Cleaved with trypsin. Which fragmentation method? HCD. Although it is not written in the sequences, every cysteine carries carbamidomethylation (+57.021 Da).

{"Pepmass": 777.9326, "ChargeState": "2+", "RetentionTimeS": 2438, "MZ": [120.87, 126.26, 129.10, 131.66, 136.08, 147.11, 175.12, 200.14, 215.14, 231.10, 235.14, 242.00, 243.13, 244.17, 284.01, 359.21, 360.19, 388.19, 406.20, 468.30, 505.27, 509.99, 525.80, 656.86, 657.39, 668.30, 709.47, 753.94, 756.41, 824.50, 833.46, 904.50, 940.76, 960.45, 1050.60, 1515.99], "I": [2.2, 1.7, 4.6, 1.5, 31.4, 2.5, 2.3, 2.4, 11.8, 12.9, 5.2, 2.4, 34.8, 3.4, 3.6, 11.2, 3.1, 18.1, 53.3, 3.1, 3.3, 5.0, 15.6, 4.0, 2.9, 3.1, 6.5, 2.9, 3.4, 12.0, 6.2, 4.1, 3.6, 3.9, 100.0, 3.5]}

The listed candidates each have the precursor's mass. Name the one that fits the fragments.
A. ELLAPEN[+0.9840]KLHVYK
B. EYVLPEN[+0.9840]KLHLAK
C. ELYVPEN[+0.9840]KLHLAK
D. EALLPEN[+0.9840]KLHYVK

C - ELYVPEN[+0.9840]KLHLAK. The counts of b and y ions that match are 3 for A, 7 for B, 9 for C and 1 for D.

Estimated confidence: 0.99
Peak assignments: y9 (1050.60), b3 (406.20), b2 (243.13), immonium Y (136.08), b3-H2O (388.19), y9 2+ (525.80), y7 (824.50), a2 (215.14), y6 (709.47), y1-H2O (129.10), b4 (505.27), y4 (468.30), int(YVP) (360.19), y1 (147.11), y2-H2O (200.14)